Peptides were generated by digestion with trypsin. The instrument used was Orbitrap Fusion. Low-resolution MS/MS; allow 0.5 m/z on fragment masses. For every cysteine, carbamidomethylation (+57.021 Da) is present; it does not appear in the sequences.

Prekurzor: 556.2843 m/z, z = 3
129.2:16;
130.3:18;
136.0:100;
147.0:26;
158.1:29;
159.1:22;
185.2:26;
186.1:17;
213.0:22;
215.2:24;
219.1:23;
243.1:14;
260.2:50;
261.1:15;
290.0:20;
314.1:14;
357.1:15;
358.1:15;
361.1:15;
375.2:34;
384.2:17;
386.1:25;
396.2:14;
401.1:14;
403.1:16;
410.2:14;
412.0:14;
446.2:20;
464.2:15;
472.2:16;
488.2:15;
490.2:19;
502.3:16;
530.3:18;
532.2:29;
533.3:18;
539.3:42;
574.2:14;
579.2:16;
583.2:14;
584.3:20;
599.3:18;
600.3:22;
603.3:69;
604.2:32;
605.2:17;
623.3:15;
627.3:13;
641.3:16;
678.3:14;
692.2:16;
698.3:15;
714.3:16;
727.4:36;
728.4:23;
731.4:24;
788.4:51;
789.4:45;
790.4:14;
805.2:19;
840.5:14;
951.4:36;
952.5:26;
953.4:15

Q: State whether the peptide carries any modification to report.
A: Yes, specifically oxidation on M5.

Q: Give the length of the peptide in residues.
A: Length: 15 residues.

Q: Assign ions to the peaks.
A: 147.0 (y(1)+), 260.2 (y(2)+), 375.2 (y(3)+), 488.2 (y(4)+), 731.4 (y(6)+), 788.4 (y(7)+), 951.4 (y(8)+), 243.1 (b(2)+), 314.1 (b(3)+), 532.2 (b(5)+), 714.3 (y(6)-NH3+), 698.3 (b(7)-H2O+), 215.2 (a(2)+), 603.3 (y(5)+ or b(6)+), 136.0 (Imm-Y), 952.5 (y(8)+ isotope)

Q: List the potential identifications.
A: LEAAM[Oxidation]ALYGQDIDIK 99%